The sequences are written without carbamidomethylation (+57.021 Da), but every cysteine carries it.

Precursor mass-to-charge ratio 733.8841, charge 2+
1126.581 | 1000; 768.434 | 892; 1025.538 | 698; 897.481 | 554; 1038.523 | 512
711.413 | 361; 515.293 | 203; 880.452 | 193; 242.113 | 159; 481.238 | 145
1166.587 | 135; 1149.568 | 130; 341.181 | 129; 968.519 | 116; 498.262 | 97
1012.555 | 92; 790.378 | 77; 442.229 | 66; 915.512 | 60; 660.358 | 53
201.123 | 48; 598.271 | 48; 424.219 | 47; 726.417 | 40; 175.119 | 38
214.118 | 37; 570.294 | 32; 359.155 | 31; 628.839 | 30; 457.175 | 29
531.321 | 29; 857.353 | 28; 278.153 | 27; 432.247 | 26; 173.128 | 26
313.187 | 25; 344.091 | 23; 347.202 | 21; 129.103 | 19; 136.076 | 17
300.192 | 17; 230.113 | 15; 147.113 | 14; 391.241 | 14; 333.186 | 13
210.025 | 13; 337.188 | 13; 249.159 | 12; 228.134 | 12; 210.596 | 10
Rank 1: [+27.9949]-NVVTGAEGPVPATAR
ID confidence: very likely, 85%
Competing matches: n/a
PTMs: formylation on the N-terminus
Theoretical neutral mass: 1465.7525 Da
Precursor error: +0.8 ppm
Matched intensity: 77%
Bond coverage: 10 of 14
Protein match: Aconitate hydratase, mitochondrial (CHLRE_01g042750v5, A0A2K3E7I5)
Location: 678-692
Protein's organism: Chlamydomonas reinhardtii
Order taken from the database: N1-V2, P9-V10, P11-A12, T13-A14
Fragment annotation: internal-VT-CO 173.13, y1 175.12, internal-VT 201.12, a2 214.12, internal-TGA 230.11, b2 242.11, internal-VVT 300.19, a3 313.19, b3 341.18, y3 347.20, internal-TGAE 359.16, b4-H2O 424.22, b4 442.23, b5-H2O 481.24, y5-NH3 498.26, y5 515.29, y7 711.41, y8 768.43, y9-NH3 880.45, y9 897.48, y10 968.52, y11 1025.54, y12 1126.58

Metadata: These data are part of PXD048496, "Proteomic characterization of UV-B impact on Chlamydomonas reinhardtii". Species sampled: Chlamydomonas reinhardtii. Sample conditions: material: cells, membrane-enriched pellet; treatment: control (UV-B blocked); time: 16 h; medium: High Salt Medium. Proteins were proteolysed with trypsin. The data come from Q Exactive HF.